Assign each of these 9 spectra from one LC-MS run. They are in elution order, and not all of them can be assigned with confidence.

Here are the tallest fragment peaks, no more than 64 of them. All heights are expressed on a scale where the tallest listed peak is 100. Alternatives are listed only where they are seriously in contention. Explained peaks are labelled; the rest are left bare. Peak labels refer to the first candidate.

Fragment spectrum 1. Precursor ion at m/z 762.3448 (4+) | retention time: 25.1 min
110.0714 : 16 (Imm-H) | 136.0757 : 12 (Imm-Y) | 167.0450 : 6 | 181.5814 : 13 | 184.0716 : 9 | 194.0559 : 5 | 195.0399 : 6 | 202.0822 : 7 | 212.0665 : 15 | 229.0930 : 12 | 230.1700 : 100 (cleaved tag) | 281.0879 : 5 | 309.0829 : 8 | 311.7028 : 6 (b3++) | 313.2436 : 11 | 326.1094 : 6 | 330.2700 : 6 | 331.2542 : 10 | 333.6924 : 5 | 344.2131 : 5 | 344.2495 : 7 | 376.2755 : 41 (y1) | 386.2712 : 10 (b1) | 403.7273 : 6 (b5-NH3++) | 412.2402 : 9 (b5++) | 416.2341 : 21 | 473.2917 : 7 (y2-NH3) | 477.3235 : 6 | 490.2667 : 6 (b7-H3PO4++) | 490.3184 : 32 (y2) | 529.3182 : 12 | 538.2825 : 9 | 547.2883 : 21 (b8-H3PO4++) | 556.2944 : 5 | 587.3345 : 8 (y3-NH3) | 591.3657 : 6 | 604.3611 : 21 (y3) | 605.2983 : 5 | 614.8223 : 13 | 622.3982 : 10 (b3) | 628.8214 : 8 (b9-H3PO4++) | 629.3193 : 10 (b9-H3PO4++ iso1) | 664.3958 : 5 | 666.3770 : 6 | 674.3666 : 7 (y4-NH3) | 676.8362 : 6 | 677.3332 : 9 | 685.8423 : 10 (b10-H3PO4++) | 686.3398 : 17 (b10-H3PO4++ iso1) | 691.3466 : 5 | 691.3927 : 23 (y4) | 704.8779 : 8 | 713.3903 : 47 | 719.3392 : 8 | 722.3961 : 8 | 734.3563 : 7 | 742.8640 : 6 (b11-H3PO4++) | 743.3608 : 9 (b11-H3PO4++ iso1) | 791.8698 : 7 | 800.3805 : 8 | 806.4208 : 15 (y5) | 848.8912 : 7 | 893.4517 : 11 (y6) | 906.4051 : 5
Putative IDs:
#1 [TMT6plex]-RVHSNSS[Phospho]NYNNNNNNNSDSNNK[TMT6plex] picked at isotope +1	leaning
#2 [TMT6plex]-RVHSNS[Phospho]SNYNNNNNNNSDSNNK[TMT6plex] picked at isotope +1	doubtful
The doubt is over which residue is modified.

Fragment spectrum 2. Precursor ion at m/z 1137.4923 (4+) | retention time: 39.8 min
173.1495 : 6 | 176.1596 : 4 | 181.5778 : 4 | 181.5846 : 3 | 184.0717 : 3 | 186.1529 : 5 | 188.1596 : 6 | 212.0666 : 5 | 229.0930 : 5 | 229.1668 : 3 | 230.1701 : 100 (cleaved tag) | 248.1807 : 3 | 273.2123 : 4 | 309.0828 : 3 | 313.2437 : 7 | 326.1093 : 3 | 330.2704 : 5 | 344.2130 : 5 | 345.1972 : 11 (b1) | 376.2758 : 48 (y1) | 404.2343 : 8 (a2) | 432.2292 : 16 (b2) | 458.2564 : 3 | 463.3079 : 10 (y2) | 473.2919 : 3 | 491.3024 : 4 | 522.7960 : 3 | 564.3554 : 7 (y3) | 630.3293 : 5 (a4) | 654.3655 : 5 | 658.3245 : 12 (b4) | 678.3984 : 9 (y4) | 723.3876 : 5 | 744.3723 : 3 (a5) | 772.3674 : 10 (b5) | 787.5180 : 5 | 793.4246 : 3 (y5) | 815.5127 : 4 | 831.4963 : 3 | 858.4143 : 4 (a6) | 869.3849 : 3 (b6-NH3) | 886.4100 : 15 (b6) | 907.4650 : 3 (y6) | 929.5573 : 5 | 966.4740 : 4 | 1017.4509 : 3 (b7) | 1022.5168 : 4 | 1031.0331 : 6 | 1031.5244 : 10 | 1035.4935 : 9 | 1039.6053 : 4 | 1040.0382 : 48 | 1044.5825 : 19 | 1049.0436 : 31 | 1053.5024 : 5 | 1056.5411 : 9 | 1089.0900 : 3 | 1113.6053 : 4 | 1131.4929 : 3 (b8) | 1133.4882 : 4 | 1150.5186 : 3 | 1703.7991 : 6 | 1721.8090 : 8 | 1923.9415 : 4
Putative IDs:
#1 [TMT6plex]-DSPENNMNENNNMNNNNNNEK[TMT6plex]DS[Phospho]PQNNNDNTSK[TMT6plex] picked at isotope +1	tentative

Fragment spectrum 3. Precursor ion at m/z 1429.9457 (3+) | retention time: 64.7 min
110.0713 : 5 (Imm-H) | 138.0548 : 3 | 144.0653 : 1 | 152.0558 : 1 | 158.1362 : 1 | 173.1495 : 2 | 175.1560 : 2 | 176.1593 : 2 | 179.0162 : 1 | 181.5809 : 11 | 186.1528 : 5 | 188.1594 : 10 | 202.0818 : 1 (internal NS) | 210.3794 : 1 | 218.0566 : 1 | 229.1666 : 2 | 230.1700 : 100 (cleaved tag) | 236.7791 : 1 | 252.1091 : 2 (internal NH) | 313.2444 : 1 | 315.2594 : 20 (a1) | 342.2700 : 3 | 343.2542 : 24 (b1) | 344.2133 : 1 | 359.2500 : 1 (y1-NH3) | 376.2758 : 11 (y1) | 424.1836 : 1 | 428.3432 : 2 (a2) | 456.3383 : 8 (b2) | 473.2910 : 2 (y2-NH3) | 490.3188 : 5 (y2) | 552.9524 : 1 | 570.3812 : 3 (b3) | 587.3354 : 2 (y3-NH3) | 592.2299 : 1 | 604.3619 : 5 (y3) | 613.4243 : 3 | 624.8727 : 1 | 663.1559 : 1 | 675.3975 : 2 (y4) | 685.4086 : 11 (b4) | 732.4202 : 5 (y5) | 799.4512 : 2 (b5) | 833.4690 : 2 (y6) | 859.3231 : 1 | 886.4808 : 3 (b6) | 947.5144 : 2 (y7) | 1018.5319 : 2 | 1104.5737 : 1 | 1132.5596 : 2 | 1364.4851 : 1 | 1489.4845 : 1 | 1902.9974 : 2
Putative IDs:
#1 [TMT6plex]-IINDNSMNS[Phospho]SNNHFREGSNVNS[Phospho]C[Carbamidomethyl]TEENTGANNK[TMT6plex] picked at isotope +1	doubtful
#2 [TMT6plex]-IINDNSMNSS[Phospho]NNHFREGSNVNS[Phospho]C[Carbamidomethyl]TEENTGANNK[TMT6plex] picked at isotope +1	doubtful
#3 [TMT6plex]-IINDNSMNS[Phospho]SNNHFREGS[Phospho]NVNSC[Carbamidomethyl]TEENTGANNK[TMT6plex] picked at isotope +1	doubtful
#4 [TMT6plex]-IINDNSMNSSNNHFREGS[Phospho]NVNS[Phospho]C[Carbamidomethyl]TEENTGANNK[TMT6plex] picked at isotope +1	doubtful
The doubt is over which residue is modified.

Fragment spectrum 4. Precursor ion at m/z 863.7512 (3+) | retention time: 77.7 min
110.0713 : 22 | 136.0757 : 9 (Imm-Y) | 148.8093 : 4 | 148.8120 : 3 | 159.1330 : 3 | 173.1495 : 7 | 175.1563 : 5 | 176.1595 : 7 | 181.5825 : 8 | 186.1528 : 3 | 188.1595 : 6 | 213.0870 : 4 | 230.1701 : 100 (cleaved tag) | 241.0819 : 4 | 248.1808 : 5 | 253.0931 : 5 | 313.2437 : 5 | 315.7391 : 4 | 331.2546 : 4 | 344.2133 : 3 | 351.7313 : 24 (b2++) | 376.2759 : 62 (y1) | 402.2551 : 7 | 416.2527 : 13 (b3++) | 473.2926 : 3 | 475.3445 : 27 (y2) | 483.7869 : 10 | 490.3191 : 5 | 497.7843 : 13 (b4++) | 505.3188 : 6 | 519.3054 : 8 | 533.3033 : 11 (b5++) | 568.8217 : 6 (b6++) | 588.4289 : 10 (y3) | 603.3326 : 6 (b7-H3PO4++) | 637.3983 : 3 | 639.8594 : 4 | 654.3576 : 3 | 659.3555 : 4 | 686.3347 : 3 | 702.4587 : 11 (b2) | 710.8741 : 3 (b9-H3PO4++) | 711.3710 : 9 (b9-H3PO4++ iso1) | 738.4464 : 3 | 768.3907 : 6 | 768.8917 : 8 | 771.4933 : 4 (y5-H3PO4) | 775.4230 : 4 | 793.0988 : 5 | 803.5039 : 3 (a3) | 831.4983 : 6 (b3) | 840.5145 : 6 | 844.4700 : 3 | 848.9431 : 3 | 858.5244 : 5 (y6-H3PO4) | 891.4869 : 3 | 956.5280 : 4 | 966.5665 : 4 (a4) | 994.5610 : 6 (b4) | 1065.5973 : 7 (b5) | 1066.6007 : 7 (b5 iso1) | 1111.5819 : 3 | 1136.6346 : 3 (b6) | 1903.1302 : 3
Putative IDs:
#1 [TMT6plex]-K[TMT6plex]DEYAAS[Phospho]TNNSS[Phospho]NLVK[TMT6plex] picked at isotope +1	tentative
#2 [TMT6plex]-K[TMT6plex]DEYAAS[Phospho]TNNS[Phospho]SNLVK[TMT6plex] picked at isotope +1	doubtful
#3 [TMT6plex]-K[TMT6plex]DEYAAS[Phospho]T[Phospho]N[Deamidated]NSSNLVK[TMT6plex]	doubtful

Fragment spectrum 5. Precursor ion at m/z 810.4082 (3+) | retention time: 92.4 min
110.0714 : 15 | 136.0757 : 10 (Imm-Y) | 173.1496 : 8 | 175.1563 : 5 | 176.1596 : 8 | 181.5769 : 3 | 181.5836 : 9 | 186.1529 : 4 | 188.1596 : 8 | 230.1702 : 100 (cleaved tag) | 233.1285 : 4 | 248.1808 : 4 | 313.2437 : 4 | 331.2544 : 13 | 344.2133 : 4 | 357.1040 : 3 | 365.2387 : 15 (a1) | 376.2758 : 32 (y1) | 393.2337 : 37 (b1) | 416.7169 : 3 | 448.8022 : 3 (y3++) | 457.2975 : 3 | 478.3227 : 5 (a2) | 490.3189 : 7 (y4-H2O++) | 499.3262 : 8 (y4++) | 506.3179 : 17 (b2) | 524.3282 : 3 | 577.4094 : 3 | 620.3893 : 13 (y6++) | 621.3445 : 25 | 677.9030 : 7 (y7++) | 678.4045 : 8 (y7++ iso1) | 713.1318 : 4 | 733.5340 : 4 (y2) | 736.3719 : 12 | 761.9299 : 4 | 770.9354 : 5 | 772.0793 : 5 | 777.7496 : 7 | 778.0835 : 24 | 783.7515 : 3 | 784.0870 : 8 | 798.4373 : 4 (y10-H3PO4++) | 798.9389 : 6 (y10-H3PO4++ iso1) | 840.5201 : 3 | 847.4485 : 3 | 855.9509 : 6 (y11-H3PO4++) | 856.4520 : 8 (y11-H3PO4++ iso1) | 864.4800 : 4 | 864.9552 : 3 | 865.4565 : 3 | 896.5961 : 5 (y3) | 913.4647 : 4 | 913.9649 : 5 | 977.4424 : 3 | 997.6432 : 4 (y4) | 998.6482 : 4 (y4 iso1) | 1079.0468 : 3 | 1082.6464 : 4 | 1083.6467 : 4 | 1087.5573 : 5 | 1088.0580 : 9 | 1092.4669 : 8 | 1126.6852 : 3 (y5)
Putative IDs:
#1 [TMT6plex]-YINDGS[Phospho]DDLETYK[TMT6plex]K[TMT6plex] picked at isotope +1	leaning

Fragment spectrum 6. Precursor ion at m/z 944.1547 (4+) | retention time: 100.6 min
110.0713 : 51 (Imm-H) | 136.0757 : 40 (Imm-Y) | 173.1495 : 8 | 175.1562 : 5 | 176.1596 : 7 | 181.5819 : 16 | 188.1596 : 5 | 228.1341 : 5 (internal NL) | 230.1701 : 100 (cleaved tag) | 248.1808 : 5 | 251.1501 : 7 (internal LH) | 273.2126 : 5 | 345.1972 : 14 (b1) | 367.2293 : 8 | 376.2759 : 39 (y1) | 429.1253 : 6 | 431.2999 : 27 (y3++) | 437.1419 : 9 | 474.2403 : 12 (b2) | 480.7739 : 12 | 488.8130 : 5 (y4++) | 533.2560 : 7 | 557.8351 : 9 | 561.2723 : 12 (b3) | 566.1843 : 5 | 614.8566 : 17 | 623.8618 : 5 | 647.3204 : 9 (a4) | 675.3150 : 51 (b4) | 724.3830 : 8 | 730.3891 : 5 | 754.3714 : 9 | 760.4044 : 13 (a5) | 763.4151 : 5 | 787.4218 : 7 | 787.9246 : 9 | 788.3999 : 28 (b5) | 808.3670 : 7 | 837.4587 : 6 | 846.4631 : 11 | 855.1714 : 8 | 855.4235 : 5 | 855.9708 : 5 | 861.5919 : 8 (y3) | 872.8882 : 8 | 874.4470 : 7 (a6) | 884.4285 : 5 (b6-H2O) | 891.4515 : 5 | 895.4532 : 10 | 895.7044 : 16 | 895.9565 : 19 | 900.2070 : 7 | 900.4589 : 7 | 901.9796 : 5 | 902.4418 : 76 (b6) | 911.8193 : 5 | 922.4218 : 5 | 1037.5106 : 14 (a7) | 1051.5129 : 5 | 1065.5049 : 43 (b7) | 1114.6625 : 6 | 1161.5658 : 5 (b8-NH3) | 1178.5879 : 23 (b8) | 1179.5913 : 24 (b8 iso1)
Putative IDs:
#1 [TMT6plex]-DESNLNYLHS[Phospho]DDEVFM[Oxidation]DNS[Phospho]S[Phospho]DQK[TMT6plex]K[TMT6plex]	leaning

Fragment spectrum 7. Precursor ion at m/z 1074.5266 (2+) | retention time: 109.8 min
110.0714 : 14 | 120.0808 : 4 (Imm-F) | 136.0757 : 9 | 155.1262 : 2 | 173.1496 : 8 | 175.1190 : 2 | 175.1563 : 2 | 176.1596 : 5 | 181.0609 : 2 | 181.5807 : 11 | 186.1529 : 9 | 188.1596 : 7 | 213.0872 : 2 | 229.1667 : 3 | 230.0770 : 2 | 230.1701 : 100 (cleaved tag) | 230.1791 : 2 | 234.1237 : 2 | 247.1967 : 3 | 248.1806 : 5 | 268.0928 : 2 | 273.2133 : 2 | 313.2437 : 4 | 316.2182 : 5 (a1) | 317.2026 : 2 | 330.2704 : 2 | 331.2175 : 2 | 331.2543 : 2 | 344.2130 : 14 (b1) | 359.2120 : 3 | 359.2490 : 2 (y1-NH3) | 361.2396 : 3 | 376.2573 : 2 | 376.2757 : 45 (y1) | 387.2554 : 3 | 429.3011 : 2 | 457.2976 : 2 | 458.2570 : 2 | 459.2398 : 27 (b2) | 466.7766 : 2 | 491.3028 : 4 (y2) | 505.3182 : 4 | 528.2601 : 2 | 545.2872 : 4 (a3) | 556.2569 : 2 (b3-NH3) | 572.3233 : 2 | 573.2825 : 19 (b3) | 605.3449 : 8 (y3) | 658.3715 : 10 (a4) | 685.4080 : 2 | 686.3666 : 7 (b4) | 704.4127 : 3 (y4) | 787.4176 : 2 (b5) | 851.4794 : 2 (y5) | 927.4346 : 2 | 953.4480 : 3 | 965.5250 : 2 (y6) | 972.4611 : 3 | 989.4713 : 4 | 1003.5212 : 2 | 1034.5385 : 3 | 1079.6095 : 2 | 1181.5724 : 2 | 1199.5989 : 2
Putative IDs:
#1 [TMT6plex]-NDNITS[Phospho]DINFVNDK[TMT6plex] picked at isotope +1	fairly confident

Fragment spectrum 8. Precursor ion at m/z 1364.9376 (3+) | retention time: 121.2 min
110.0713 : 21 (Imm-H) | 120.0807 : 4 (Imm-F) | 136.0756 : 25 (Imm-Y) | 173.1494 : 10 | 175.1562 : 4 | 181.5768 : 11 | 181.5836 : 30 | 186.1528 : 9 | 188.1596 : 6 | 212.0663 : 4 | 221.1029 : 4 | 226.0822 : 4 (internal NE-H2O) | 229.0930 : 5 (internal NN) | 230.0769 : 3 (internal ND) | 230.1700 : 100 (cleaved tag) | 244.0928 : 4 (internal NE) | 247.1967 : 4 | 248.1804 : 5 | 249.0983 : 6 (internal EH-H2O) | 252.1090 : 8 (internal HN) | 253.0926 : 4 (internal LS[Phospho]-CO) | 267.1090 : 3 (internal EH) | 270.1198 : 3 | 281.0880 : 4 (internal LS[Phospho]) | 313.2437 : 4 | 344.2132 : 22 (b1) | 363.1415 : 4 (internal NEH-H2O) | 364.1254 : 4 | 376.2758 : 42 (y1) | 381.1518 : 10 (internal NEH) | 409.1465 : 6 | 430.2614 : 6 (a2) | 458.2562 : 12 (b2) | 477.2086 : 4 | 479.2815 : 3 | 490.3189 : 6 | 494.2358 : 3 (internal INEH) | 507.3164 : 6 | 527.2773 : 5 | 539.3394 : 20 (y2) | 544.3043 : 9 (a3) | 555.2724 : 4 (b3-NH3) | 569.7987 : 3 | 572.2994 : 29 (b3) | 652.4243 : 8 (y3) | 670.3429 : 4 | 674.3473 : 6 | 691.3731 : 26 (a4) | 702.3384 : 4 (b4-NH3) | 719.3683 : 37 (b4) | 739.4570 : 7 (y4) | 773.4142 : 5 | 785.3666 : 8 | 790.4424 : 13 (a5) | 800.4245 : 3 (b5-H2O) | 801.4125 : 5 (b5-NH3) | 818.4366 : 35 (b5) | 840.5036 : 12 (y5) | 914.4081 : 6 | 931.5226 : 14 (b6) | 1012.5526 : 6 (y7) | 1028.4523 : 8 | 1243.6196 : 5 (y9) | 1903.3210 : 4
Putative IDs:
#1 [TMT6plex]-NNNFVLS[Phospho]S[Phospho]NQLDYINEHNNNDAC[Carbamidomethyl]GDTSLYK[TMT6plex] picked at isotope +1	tentative
#2 [TMT6plex]-NNNFVLS[Phospho]SNQLDY[Phospho]INEHNNNDAC[Carbamidomethyl]GDTSLYK[TMT6plex] picked at isotope +1	doubtful
#3 [TMT6plex]-NNNFVLSS[Phospho]NQLDY[Phospho]INEHNNNDAC[Carbamidomethyl]GDTSLYK[TMT6plex] picked at isotope +1	doubtful
The doubt is over which residue is modified.

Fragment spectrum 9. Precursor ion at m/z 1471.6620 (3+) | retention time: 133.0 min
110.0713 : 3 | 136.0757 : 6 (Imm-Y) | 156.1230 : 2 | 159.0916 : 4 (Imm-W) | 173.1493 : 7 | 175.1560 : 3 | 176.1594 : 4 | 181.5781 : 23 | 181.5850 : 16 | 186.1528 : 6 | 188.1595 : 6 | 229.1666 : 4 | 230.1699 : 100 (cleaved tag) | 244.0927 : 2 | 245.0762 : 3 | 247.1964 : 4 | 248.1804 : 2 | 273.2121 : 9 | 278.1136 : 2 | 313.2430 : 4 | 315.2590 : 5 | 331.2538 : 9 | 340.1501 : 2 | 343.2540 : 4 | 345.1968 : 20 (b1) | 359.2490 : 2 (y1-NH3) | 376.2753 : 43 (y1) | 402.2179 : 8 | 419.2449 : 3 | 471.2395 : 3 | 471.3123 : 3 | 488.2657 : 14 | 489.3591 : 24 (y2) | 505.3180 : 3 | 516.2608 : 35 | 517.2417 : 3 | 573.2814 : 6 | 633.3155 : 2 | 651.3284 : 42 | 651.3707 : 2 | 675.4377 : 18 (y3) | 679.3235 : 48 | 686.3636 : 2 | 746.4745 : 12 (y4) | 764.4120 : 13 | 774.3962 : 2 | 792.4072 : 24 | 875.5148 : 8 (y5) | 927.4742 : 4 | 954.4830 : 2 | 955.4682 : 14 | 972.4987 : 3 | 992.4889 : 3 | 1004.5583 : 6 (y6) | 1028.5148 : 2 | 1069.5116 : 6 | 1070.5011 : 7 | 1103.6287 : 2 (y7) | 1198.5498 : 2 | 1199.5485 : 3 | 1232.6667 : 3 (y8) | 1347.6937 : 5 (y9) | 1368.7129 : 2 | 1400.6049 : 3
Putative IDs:
#1 [TMT6plex]-N[Deamidated]ELT[Phospho]QGY[Phospho]IDK[TMT6plex]DGNYIYNESDNDEVEEAWLK[TMT6plex]	leaning

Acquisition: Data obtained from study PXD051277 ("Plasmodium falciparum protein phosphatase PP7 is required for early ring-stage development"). The sample under study is from Plasmodium falciparum 3D7. Conditions of this sample: strain: 3D7 DiCre PP7-HA:loxP; material: schizonts (saponin-lysed parasite pellet); medium: RPMI 1640 with Albumax II in human erythrocytes; extract: SMOAC phosphopeptide enrichment, basic reversed-phase fractionation; tmt channels: vehicle (DMSO) vs rapamycin-induced PP7 disruption, 5 each; fraction: fraction 4. Enzyme used for proteolysis: trypsin. Note that the data were acquired on Orbitrap Eclipse with HCD fragmentation.